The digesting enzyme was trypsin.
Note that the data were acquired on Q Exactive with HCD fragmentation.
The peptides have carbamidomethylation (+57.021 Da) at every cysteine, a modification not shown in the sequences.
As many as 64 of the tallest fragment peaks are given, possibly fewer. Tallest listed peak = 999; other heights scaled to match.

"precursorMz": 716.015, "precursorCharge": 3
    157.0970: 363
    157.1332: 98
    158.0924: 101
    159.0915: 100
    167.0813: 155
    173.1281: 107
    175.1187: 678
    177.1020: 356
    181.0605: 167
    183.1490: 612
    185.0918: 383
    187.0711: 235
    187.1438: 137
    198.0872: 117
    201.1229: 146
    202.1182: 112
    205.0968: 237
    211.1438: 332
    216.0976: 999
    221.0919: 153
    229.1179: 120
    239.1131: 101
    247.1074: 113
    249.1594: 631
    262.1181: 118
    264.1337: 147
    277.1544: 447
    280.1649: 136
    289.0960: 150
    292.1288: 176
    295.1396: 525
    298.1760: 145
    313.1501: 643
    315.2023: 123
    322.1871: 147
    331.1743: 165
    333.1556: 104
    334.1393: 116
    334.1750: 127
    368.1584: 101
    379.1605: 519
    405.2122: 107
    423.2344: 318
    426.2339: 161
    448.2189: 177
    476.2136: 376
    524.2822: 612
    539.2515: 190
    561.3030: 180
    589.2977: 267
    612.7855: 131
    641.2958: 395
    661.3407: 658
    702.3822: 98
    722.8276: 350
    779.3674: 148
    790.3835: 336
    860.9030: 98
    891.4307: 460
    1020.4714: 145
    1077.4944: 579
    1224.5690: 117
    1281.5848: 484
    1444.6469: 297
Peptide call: LPSQYLYGFGETEHTTFR
Confidence: 0.99
Modified residues: none; Calculated mass: 2145.0167 Da; Share of listed intensity explained: 90%; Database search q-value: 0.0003; Neutral mass: 2145.023 Da; Stretches of unproven order: L1-P2
Annotated peaks:
    157.0970: 363 [internal PS-CO]
    157.1332: 98 [n/a]
    158.0924: 101 [y1-NH3]
    159.0915: 100 [n/a]
    167.0813: 155 [internal PS-H2O]
    173.1281: 107 [n/a]
    175.1187: 678 [y1]
    177.1020: 356 [internal GF-CO]
    181.0605: 167 [n/a]
    183.1490: 612 [a2]
    185.0918: 383 [internal PS]
    187.0711: 235 [internal GE]
    187.1438: 137 [n/a]
    198.0872: 117 [internal SQ-H2O]
    201.1229: 146 [n/a]
    202.1182: 112 [n/a]
    205.0968: 237 [internal GF]
    211.1438: 332 [b2]
    216.0976: 999 [internal SQ]
    221.0919: 153 [internal YG]
    229.1179: 120 [n/a]
    239.1131: 101 [internal HT]
    247.1074: 113 [n/a]
    249.1594: 631 [internal YL-CO]
    262.1181: 118 [internal GFG]
    264.1337: 147 [internal QY-CO]
    277.1544: 447 [internal YL]
    280.1649: 136 [b3-H2O]
    289.0960: 150 [n/a]
    292.1288: 176 [internal QY]
    295.1396: 525 [internal PSQ-H2O]
    298.1760: 145 [b3]
    313.1501: 643 [internal PSQ]
    315.2023: 123 [n/a]
    322.1871: 147 [y2]
    331.1743: 165 [y5(2+)]
    333.1556: 104 [n/a]
    334.1393: 116 [internal FGE]
    334.1750: 127 [internal LYG]
    368.1584: 101 [internal YGF]
    379.1605: 519 [internal SQY]
    405.2122: 107 [internal QYL]
    423.2344: 318 [y3]
    426.2339: 161 [b4]
    448.2189: 177 [n/a]
    476.2136: 376 [internal PSQY]
    524.2822: 612 [y4]
    539.2515: 190 [y9(2+)]
    561.3030: 180 [a5]
    589.2977: 267 [b5]
    612.7855: 131 [y10(2+)]
    641.2958: 395 [y11(2+)]
    661.3407: 658 [y5]
    702.3822: 98 [b6]
    722.8276: 350 [y12(2+)]
    779.3674: 148 [y13(2+)]
    790.3835: 336 [y6]
    860.9030: 98 [y14(2+)]
    891.4307: 460 [y7]
    1020.4714: 145 [y8]
    1077.4944: 579 [y9]
    1224.5690: 117 [y10]
    1281.5848: 484 [y11]
    1444.6469: 297 [y12]